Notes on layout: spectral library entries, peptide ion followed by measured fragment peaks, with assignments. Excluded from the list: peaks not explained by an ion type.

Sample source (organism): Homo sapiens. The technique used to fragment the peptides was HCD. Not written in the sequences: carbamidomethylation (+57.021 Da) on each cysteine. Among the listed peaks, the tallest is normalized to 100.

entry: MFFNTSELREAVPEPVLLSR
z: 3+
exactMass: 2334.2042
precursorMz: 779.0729
moz: [251.121, 684.439, 910.533, 1029.055, 120.081, 279.115, 956.016, 227.102, 104.053, 199.108, 955.519, 342.722, 175.119, 899.002, 488.321, 847.971, 898.498, 169.133, 739.938, 1020.532, 1009.605, 455.772, 587.389, 197.128, 262.119]
i: [100, 91, 86, 58, 42, 40, 31, 28, 26, 24, 23, 16, 16, 16, 15, 11, 11, 9, 9, 8, 8, 8, 5, 5, 5]
ion: ["a2", "y6", "y8", "y18^2+", "imm F", "b2", "y17^2+ isotope", "internal-PE", "imm M", "internal-PE-CO", "y17^2+", "y6^2+", "y1", "y16^2+ isotope", "y4", "y15^2+", "y16^2+", "internal-VP-CO", "y13^2+", "y18-NH3^2+", "y9", "y8^2+", "y5", "internal-VP", "internal-FN"]
Posterior probability: 0.99

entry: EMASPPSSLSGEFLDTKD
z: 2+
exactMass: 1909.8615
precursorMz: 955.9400
moz: [746.865, 1492.720, 1395.660, 363.189, 924.432, 1011.466, 261.092, 233.096, 185.092, 230.152, 738.373, 737.851, 1298.610, 314.117, 482.261, 262.140, 401.147, 282.146, 332.128, 419.163, 478.217, 689.341, 167.083]
i: [100, 23, 13, 12, 10, 5, 5, 5, 5, 5, 5, 4, 4, 4, 4, 3, 3, 3, 3, 3, 3, 3, 2]
ion: ["y14^2+", "y14", "y13", "y3", "y8", "y9", "b2", "a2", "internal-SP", "internal-TK", "y6", "y14-H2O^2+", "y12", "b3-H2O", "internal-PPSSL", "y2", "b4-H2O", "internal-SPP", "b3", "b4", "y4", "y13-H2O^2+", "internal-SP-H2O"]
Posterior probability: 0.99

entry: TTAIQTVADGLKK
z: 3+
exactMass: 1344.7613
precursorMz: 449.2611
moz: [631.377, 831.492, 130.086, 129.102, 175.107, 471.769, 445.313, 157.134, 203.102, 730.444, 560.340, 185.092, 471.274, 959.551, 256.129, 572.340, 942.526, 275.207, 185.128, 147.113, 598.318, 536.823]
i: [100, 53, 52, 48, 47, 40, 37, 35, 31, 27, 26, 24, 23, 21, 21, 19, 18, 16, 14, 14, 12, 11]
ion: ["y6", "y8", "y1-NH3", "y1-H2O", "a2", "y9-NH3^2+", "y4", "internal-AI-CO", "b2", "y7", "y5", "b2-H2O", "y9-H2O^2+", "y9", "b3-H2O", "y11^2+", "y9-NH3", "y2", "internal-AI", "y1", "b6-H2O", "y10^2+"]
Posterior probability: 0.99